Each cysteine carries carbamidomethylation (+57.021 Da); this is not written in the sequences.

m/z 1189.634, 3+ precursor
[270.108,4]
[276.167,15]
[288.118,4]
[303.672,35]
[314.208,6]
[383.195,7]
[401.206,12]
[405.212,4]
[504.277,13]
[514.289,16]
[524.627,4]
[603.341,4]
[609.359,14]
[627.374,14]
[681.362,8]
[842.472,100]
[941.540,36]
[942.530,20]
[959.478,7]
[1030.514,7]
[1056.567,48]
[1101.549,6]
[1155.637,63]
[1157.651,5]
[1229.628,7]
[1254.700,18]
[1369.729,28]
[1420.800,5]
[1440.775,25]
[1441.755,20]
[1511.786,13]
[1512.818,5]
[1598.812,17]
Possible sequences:
1) AESIIILPNNKNIFMAAQSAADVVDVPAAVVETR 99%
Mods: none
Share of listed intensity explained: 79%
Cleavages seen: 18 of 33
Protein match: DAK2 domain-containing protein (IGS65_006665, A0AAX1K0X4)
Position in protein: 386-419
Protein's organism: Streptococcus mutans
What each peak is:
270.11 b3-H2O
276.17 y2
288.12 b3
314.21 internal SII
383.20 b4-H2O
401.21 b4
405.21 y3
504.28 y4
514.29 b5
603.34 y5
609.36 b6-H2O
627.37 b6
842.47 y8
941.54 y9
1056.57 y10
1155.64 y11
1254.70 y12
1369.73 y13
1420.80 b13
1440.78 y14
1511.79 y15
1598.81 y16

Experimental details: Sample from Streptococcus mutans serotype C. Recorded for this sample: material: cytoplasmic membrane; medium: Terleckyj defined medium; genotype: wild type. Proteins were proteolysed with trypsin. Data were collected on Q Exactive HF.